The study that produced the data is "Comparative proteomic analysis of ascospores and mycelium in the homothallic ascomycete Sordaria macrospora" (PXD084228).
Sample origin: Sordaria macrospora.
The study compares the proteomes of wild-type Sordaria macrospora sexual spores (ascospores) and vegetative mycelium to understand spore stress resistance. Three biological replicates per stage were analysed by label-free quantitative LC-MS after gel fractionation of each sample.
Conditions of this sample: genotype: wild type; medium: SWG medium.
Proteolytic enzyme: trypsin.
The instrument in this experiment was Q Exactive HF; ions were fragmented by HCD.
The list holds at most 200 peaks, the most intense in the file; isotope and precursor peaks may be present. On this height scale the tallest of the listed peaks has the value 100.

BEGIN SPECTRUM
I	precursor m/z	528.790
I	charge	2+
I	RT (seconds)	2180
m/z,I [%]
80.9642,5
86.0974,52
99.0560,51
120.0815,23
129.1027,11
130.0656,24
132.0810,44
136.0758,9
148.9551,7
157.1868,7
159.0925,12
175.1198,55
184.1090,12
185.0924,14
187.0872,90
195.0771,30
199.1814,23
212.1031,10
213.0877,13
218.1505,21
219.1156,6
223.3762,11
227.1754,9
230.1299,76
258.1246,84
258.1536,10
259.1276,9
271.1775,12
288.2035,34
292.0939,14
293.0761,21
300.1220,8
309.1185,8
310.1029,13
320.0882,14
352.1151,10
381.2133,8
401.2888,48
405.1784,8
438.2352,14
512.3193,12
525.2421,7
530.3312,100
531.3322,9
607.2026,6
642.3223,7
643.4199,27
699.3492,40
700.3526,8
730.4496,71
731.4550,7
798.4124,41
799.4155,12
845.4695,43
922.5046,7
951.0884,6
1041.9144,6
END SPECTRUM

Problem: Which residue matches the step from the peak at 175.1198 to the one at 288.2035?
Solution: The interval measures 113.0837 and matches leucine or isoleucine (L/I), residue mass 113.0841.

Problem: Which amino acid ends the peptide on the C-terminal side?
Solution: The residue is arginine (R).

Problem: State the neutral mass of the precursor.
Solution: Evaluating 2 × (m/z − 1.00728) gives 1055.565 Da.

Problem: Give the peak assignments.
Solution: 175.1198: y1 +R; 288.2035: y2 +L; 401.2888: y3 +L; 643.4199: y5 +LE; 730.4496: y6 +S; 845.4695: y7 +D; 212.1031: b2 +NP; 271.1775: y2-NH3; 512.3193: y4-H2O; 195.0771: b2-NH3; 309.1185: b3-H2O; 310.1029: b3-NH3; 184.1090: a2; 300.1220: int(PDS); 86.0974: imm. L/I; 731.4550: y6 isotope

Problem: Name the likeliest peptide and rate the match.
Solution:
- NPDSLELLR - secure
Probable co-eluting peptide: AWVGGFGYAK (2+), giving 218.1505: y2; 258.1246: b2; 381.2133: y3; 438.2352: y4; 699.3492: y7; 798.4124: y8